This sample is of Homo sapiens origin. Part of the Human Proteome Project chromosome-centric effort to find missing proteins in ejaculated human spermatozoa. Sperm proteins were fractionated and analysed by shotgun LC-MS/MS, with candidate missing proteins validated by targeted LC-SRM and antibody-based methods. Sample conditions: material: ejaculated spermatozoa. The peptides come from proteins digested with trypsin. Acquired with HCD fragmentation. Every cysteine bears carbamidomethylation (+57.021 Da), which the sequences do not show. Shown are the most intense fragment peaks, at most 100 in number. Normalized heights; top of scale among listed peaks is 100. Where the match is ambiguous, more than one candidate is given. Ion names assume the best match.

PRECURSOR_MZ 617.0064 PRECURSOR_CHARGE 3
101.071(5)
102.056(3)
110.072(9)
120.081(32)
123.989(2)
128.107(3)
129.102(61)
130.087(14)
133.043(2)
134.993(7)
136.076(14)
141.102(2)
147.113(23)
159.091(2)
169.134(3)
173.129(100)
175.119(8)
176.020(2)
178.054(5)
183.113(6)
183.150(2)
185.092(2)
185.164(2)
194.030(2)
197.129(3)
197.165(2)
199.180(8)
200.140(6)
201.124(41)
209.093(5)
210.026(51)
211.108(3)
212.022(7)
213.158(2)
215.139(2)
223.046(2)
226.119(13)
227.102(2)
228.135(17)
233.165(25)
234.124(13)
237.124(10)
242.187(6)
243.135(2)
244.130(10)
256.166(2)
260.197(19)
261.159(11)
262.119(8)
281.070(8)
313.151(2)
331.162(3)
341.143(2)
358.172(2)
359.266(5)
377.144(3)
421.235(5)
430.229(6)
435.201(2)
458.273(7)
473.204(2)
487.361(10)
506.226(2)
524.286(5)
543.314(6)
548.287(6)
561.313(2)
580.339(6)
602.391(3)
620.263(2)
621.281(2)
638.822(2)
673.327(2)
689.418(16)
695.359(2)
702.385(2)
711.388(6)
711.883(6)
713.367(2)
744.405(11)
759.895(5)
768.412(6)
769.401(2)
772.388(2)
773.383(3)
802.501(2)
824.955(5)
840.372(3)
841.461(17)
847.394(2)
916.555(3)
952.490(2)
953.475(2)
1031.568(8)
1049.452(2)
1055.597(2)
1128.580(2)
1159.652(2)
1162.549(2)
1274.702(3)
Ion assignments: imm. F = 120.081; y1-18 = 129.102; y1-17 = 130.087; y1 = 147.113; a2 = 173.129; b2-18 = 183.113; internal VL-28 = 185.164; internal IN-28 = 200.140; b2 = 201.124; internal VL = 213.158; internal IN = 228.135; internal NF-28 = 234.124; y2-18 = 242.187; internal DK = 244.130; y2 = 260.197; internal NF = 262.119; internal SDK-18 = 313.151; internal SDK = 331.162; internal KDN = 358.172; y3 = 359.266; internal NFD = 377.144; internal SDKV = 430.229; y4 = 487.361; internal FDKD = 506.226; y10^2 = 580.339; y5 = 602.391; b6-17 = 673.327; y6 = 689.418; y12-18^2 = 702.385; y12^2 = 711.388; y12^2 M+1 = 711.883; y13-17^2 = 759.895; y13^2 = 768.412; y7 = 802.501; y14^2 = 824.955; y8 = 916.555; y9 = 1031.568; y10 = 1159.652; y11 = 1274.702
Putative IDs:
1. SLINFDKDNISDKVLK: 0.99
PTMs: none | Theoretical neutral mass: 1847.9993 Da | Error: -1.0 ppm | Intensity explained: 59% | Protein's organism: Homo sapiens | Precursor neutral mass: 1847.997 Da